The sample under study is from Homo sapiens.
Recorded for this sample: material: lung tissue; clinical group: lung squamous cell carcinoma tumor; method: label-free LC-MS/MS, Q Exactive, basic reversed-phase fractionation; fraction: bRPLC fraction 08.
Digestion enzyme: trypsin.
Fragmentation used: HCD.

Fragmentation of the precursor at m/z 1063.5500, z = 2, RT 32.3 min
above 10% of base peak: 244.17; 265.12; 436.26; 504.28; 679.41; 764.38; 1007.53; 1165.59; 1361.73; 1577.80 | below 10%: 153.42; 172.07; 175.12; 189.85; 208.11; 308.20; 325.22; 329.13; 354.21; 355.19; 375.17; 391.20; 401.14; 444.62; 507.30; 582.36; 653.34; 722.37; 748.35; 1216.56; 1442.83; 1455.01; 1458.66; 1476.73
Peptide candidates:
- [Carbamyl]-KTYITDPVSAPC[Carbamidomethyl]APPLQPK | 90%
Mods: carbamylation on the N-terminus and carbamidomethylation on C12
Formula: C95H152N24O29S
Share of listed intensity explained: 63%
Backbone bonds with an ion: 8 of 18
From protein: Lipoma-preferred partner (LPP, Q93052)
Protein positions: 353-371
Explained peaks: 244.17: y2; 582.36: y5; 679.41: y6; 1007.53: y9; 1165.59: y11; 1361.73: y13; 1476.73: y14; 1577.80: y15; 354.21: y3-18; 355.19: y3-17; 748.35: b6-17; 265.12: int(TY); 308.20: int(PPL); 329.13: int(APC[Carbamidomethyl])